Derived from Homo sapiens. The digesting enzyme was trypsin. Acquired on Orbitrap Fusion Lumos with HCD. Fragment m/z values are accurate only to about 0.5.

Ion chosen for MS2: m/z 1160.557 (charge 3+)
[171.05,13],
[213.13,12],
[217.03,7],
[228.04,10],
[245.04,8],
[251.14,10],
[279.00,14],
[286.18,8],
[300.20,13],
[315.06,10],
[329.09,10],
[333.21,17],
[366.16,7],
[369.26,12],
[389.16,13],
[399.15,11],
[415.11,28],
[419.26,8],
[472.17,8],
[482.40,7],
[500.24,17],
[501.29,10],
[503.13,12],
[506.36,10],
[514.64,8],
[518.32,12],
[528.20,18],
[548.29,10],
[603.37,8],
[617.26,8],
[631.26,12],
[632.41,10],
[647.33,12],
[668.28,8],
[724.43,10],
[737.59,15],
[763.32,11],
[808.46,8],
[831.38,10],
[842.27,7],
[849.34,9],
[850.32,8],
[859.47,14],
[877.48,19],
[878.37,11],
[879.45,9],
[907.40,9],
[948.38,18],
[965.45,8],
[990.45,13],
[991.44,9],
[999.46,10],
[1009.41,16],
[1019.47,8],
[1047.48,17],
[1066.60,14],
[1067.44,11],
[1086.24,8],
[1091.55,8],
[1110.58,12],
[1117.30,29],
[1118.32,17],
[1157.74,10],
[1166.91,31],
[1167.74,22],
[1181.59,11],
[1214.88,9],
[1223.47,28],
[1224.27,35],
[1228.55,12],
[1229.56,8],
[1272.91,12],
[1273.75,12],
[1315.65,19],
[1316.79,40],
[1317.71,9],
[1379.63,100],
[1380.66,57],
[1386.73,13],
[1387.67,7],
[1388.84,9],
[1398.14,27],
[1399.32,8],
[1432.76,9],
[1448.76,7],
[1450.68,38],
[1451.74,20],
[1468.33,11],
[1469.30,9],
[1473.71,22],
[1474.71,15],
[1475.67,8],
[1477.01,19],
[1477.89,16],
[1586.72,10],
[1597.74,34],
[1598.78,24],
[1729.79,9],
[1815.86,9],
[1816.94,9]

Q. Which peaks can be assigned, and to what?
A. {"y3": 389.16, "y4": 518.32, "y5": 647.33, "y7": 877.48, "y8": 990.45, "y9": 1091.55, "y10": 1228.55, "y11": 1315.65, "y12": 1386.73, "y13": 1473.71, "y13^2": 737.59, "y14": 1586.72, "y18^2": 1009.41, "y19^2": 1066.60, "y20^2": 1117.30, "y21^2": 1166.91, "y22^2": 1223.47, "y23^2": 1272.91, "y25^2": 1398.14, "y27^2": 1477.01, "b2": 171.05, "b3": 300.20, "b4": 415.11, "b5": 528.20, "b8": 849.34, "b20^2": 1047.48, "y7-H2O": 859.47, "y25-H2O^2": 1388.84, "b7-H2O": 668.28, "b8-H2O": 831.38, "y4-H2O or a5": 500.24, "y7 M+1": 878.37, "y8 M+1": 991.44, "y12 M+1": 1387.67, "y13 M+1": 1474.71}

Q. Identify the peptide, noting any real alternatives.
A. GLEDLGTYSVIVTDADEDISASHTLTEEELEK, probability 99%

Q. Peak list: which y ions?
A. y3, y4, y5, y7, y8, y9, y10, y11, y12, y13, y14, y18, y19, y20, y21, y22, y23, y25 and y27.

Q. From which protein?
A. Myomesin-3 (MYOM3, Q5VTT5), residues 962 to 993.